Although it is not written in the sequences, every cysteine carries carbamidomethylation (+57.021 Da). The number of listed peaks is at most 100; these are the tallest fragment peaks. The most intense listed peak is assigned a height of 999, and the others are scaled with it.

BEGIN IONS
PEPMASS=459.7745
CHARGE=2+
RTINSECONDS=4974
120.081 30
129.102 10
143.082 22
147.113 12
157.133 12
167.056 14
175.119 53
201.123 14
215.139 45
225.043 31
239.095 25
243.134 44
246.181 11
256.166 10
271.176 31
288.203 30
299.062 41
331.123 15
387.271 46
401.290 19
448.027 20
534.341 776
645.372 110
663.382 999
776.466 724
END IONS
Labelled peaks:
m/z 175.119: y1
m/z 288.203: y2
m/z 387.271: y3
m/z 534.341: y4
m/z 663.382: y5
m/z 776.466: y6
m/z 143.082: b2
m/z 256.166: b3
m/z 271.176: y2-NH3
m/z 645.372: y5-H2O
m/z 215.139: int(LE-CO)
m/z 243.134: int(LE)
m/z 120.081: imm. F
Suggested sequence: AALEFVLR (prob. 0.99)
PTMs: none; Calculated monoisotopic mass: 917.5335 Da; Cleavages seen: 6 of 7; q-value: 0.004; Protein match: Collagen alpha-3(VI) chain (COL6A3, P12111); Location: 1110-1117; Organism: Homo sapiens; Neutral mass: 917.534 Da; Peptide ends: one end was not made by the enzyme

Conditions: The sample was prepared from Homo sapiens. The sample: clinical group: ovarian cancer metastasis; extract: ECM enrichment, urea solubilization, trypsin digest. Protein cleavage by trypsin. The experiment used Q Exactive as its mass spectrometer.